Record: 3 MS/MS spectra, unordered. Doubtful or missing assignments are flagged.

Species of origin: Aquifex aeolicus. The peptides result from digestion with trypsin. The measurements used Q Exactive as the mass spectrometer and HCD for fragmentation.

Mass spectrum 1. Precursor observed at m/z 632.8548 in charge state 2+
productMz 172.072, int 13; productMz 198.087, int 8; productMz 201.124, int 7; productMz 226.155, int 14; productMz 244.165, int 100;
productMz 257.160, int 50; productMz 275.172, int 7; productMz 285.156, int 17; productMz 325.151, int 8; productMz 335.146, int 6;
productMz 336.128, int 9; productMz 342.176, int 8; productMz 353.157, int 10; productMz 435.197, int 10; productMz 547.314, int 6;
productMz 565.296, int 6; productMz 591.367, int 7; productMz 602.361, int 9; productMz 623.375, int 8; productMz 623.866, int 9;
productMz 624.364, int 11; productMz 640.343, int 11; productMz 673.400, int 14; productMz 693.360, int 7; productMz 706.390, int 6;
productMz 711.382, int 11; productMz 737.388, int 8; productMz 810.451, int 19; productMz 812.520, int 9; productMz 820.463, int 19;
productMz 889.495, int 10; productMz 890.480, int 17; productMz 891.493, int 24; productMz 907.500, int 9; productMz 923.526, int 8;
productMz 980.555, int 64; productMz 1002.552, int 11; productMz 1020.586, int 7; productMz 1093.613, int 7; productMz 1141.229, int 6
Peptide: (cam)-NIGIVAHIDAGK
Confidence: 70%
Competing matches: (cam)-NLGIVAHIDAGK (confidence 15%)
These differ only by I and L, which have the same mass.
Labelled peaks, assuming the first:
productMz 172.072, int 13, label b1; productMz 198.087, int 8, label none; productMz 201.124, int 7, label none; productMz 226.155, int 14, label none; productMz 244.165, int 100, label none;
productMz 257.160, int 50, label a2; productMz 275.172, int 7, label y3; productMz 285.156, int 17, label b2; productMz 325.151, int 8, label b3-NH3; productMz 335.146, int 6, label none;
productMz 336.128, int 9, label none; productMz 342.176, int 8, label b3; productMz 353.157, int 10, label none; productMz 435.197, int 10, label none; productMz 547.314, int 6, label y11 2+;
productMz 565.296, int 6, label none; productMz 591.367, int 7, label none; productMz 602.361, int 9, label none; productMz 623.375, int 8, label none; productMz 623.866, int 9, label none;
productMz 624.364, int 11, label none; productMz 640.343, int 11, label y6; productMz 673.400, int 14, label none; productMz 693.360, int 7, label y7-H2O; productMz 706.390, int 6, label none;
productMz 711.382, int 11, label y7; productMz 737.388, int 8, label none; productMz 810.451, int 19, label y8; productMz 812.520, int 9, label none; productMz 820.463, int 19, label none;
productMz 889.495, int 10, label none; productMz 890.480, int 17, label none; productMz 891.493, int 24, label none; productMz 907.500, int 9, label none; productMz 923.526, int 8, label y9;
productMz 980.555, int 64, label y10; productMz 1002.552, int 11, label none; productMz 1020.586, int 7, label none; productMz 1093.613, int 7, label none; productMz 1141.229, int 6, label none

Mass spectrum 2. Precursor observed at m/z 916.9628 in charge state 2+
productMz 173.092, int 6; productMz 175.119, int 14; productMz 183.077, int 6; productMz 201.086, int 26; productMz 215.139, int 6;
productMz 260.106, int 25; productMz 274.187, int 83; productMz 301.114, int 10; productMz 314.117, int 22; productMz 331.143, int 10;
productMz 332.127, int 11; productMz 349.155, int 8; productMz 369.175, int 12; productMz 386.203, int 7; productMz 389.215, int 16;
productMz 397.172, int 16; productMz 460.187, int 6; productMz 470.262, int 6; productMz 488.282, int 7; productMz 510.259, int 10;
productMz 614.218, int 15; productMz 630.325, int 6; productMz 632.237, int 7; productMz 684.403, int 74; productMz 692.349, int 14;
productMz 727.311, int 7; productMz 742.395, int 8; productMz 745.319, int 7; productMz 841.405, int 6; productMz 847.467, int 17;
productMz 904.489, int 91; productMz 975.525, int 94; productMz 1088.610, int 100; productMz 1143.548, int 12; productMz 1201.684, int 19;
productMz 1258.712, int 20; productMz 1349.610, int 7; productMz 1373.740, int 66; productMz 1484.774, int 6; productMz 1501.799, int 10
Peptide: EAMQN(deam)GILAGYPVVDVR
Confidence: 99%
Modified residues: deamidation on N5 | Error: -1.5 ppm | Cleavages seen: 14 of 16
Labelled peaks:
productMz 173.092, int 6, label a2; productMz 175.119, int 14, label y1; productMz 183.077, int 6, label b2-H2O; productMz 201.086, int 26, label b2; productMz 215.139, int 6, label none;
productMz 260.106, int 25, label internal MQ; productMz 274.187, int 83, label y2; productMz 301.114, int 10, label internal QN(deam)G; productMz 314.117, int 22, label b3-H2O; productMz 331.143, int 10, label internal AMQ;
productMz 332.127, int 11, label b3; productMz 349.155, int 8, label none; productMz 369.175, int 12, label none; productMz 386.203, int 7, label none; productMz 389.215, int 16, label y3;
productMz 397.172, int 16, label none; productMz 460.187, int 6, label b4; productMz 470.262, int 6, label none; productMz 488.282, int 7, label y4; productMz 510.259, int 10, label none;
productMz 614.218, int 15, label b6-H2O; productMz 630.325, int 6, label none; productMz 632.237, int 7, label b6; productMz 684.403, int 74, label y6; productMz 692.349, int 14, label none;
productMz 727.311, int 7, label b7-H2O; productMz 742.395, int 8, label y14-H2O 2+; productMz 745.319, int 7, label b7; productMz 841.405, int 6, label none; productMz 847.467, int 17, label y7;
productMz 904.489, int 91, label y8; productMz 975.525, int 94, label y9; productMz 1088.610, int 100, label y10; productMz 1143.548, int 12, label none; productMz 1201.684, int 19, label y11;
productMz 1258.712, int 20, label y12; productMz 1349.610, int 7, label none; productMz 1373.740, int 66, label y13; productMz 1484.774, int 6, label y14-NH3; productMz 1501.799, int 10, label y14

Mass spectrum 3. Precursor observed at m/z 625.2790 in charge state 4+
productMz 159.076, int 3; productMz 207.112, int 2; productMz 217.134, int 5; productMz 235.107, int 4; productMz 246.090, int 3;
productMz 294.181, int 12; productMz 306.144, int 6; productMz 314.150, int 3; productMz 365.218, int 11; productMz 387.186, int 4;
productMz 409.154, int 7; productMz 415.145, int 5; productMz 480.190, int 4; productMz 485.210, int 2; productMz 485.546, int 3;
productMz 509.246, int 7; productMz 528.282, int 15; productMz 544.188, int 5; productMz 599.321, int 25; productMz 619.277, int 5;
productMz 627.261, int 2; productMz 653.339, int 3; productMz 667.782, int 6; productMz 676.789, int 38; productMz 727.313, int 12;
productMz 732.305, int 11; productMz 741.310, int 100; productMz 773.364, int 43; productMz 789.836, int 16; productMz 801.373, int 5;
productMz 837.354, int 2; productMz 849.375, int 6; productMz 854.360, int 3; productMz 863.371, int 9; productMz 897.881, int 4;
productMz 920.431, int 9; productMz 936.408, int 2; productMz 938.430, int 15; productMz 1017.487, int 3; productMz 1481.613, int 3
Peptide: TGEEEVRHPSDDEPFC(pam)AYAFK
Confidence: 90%
Modified residues: propionamide on C16 | Error: +0.5 ppm | Cleavages seen: 13 of 20
Labelled peaks:
productMz 159.076, int 3, label b2; productMz 207.112, int 2, label internal AY-CO; productMz 217.134, int 5, label none; productMz 235.107, int 4, label internal AY; productMz 246.090, int 3, label internal C(pam)A;
productMz 294.181, int 12, label y2; productMz 306.144, int 6, label internal AYA; productMz 314.150, int 3, label none; productMz 365.218, int 11, label y3; productMz 387.186, int 4, label y6 2+;
productMz 409.154, int 7, label internal C(pam)AY; productMz 415.145, int 5, label internal PSDD; productMz 480.190, int 4, label internal C(pam)AYA; productMz 485.210, int 2, label none; productMz 485.546, int 3, label none;
productMz 509.246, int 7, label y8 2+; productMz 528.282, int 15, label y4; productMz 544.188, int 5, label internal PSDDE; productMz 599.321, int 25, label y5; productMz 619.277, int 5, label b11 2+;
productMz 627.261, int 2, label b6-H2O; productMz 653.339, int 3, label none; productMz 667.782, int 6, label b12-H2O 2+; productMz 676.789, int 38, label b12 2+; productMz 727.313, int 12, label none;
productMz 732.305, int 11, label y12 2+; productMz 741.310, int 100, label b13 2+; productMz 773.364, int 43, label y6; productMz 789.836, int 16, label b14 2+; productMz 801.373, int 5, label b7;
productMz 837.354, int 2, label none; productMz 849.375, int 6, label y14 2+; productMz 854.360, int 3, label b15-H2O 2+; productMz 863.371, int 9, label b15 2+; productMz 897.881, int 4, label none;
productMz 920.431, int 9, label y7; productMz 936.408, int 2, label none; productMz 938.430, int 15, label b8; productMz 1017.487, int 3, label y8; productMz 1481.613, int 3, label b13